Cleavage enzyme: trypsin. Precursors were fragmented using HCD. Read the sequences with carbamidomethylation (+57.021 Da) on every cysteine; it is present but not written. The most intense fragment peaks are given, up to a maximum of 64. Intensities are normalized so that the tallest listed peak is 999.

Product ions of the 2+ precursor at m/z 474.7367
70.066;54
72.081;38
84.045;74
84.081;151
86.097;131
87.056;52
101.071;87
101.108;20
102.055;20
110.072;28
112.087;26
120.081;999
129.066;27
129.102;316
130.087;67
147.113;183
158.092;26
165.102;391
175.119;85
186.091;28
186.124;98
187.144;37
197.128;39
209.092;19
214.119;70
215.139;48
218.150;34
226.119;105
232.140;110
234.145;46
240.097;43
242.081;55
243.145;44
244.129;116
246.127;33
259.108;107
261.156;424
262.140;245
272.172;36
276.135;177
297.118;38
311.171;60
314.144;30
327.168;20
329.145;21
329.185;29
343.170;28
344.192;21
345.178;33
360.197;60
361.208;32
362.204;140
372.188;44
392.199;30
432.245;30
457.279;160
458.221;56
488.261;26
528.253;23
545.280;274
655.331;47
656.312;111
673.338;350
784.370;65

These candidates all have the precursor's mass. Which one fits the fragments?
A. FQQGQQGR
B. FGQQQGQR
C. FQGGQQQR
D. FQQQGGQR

Best fit: A
Totals of matched b and y ions: 7 for A, 3 for B, 3 for C and 5 for D.

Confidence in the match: 99%
Peak identities:
y1 175.119
y2 232.140
y3 360.197
y4 488.261
y5 545.280
y6 673.338
b2 276.135
y1-NH3 158.092
y3-NH3 343.170
y5-NH3 528.253
y6-NH3 656.312
y7-NH3 784.370
b2-NH3 259.108
QQG internal 314.144
imm. Q-NH3 84.045
imm. Q 101.071
imm. R-NH3 112.087
imm. F 120.081